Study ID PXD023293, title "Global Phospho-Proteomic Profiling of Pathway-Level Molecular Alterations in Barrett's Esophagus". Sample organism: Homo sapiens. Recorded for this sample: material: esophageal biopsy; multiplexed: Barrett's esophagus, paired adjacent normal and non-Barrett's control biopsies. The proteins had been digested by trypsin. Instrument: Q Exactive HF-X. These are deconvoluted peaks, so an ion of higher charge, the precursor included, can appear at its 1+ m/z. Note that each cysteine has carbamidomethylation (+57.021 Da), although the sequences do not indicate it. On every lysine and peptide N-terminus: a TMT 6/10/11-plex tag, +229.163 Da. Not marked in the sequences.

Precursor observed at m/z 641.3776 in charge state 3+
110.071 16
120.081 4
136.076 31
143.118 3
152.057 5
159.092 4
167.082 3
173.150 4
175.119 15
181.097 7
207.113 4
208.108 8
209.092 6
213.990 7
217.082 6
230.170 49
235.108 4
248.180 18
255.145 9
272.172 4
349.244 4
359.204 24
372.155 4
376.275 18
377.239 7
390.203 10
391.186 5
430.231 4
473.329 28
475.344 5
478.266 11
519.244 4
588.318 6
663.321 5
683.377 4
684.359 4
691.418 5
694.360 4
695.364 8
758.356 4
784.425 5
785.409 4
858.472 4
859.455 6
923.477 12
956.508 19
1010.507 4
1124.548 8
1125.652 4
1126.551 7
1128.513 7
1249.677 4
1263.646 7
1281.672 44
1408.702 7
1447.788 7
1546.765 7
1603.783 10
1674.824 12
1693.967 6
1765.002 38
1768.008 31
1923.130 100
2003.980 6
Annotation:
- 376.28: y1
- 475.34: y2
- 691.42: y4
- 390.20: b1
- 519.24: b2
- 1447.79: b8
- 230.17: tag ion
Possible peptides:
1. CELIKESEVK (90%)
PTMs: only the fixed ones | Formula: C76[13C]12H151N16[15N]3O25S | Calculated mass: 1921.1163 Da | Mass error: -2.8 ppm | Matched intensity: 13% | Backbone bonds with an ion: 5 of 9 | From protein: Serine/threonine-protein phosphatase 4 catalytic subunit (PPP4C, P60510) | Location: 17-26 | Organism: Homo sapiens